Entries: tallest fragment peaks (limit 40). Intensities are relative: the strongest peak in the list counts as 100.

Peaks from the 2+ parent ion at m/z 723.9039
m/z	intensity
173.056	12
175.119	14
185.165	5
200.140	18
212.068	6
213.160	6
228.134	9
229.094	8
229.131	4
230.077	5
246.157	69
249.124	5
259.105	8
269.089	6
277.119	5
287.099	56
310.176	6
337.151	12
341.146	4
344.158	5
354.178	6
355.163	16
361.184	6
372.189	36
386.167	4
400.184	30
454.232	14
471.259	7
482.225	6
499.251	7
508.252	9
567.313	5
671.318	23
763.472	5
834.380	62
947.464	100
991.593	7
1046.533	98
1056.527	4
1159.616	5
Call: NNNLEVLNIIYK
Confidence in the match: highly likely, 90%
Modifications: none
Chemical formula: C65H107N17O20
Theoretical neutral mass: 1445.7878 Da
Share of listed intensity explained: 4%
Neutral mass: 1445.793 Da
Peaks accounted for:
173.056	12	unknown
175.119	14	unknown
185.165	5	unknown
200.140	18	unknown
212.068	6	b2-NH3
213.160	6	unknown
228.134	9	unknown
229.094	8	b2
229.131	4	unknown
230.077	5	unknown
246.157	69	unknown
249.124	5	unknown
259.105	8	unknown
269.089	6	unknown
277.119	5	unknown
287.099	56	unknown
310.176	6	y2
337.151	12	unknown
341.146	4	unknown
344.158	5	unknown
354.178	6	unknown
355.163	16	unknown
361.184	6	unknown
372.189	36	unknown
386.167	4	unknown
400.184	30	unknown
454.232	14	unknown
471.259	7	unknown
482.225	6	unknown
499.251	7	unknown
508.252	9	unknown
567.313	5	unknown
671.318	23	unknown
763.472	5	y6
834.380	62	unknown
947.464	100	unknown
991.593	7	y8
1046.533	98	unknown
1056.527	4	unknown
1159.616	5	unknown
Probable second peptide in the scan: GDNIVLYYFDAR (2+), giving b2 = 173.06, y1 = 175.12, y2 = 246.16, b3 = 287.10, y3 = 361.18, b4 = 400.18, b5 = 499.25, y4 = 508.25, y5 = 671.32, y6 = 834.38, y7 = 947.46, y8 = 1046.53, y9 = 1159.62

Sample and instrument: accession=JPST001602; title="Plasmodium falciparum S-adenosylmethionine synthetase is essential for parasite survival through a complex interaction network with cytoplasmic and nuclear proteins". Sample conditions: organism: Plasmodium falciparum; strain: NF54; extract: streptavidin pull-down of biotinylated proteins; method: nanoLC-MS/MS Orbitrap Exploris 480 DDA positive mode. Cleavage enzyme: trypsin. The fragments were produced by HCD.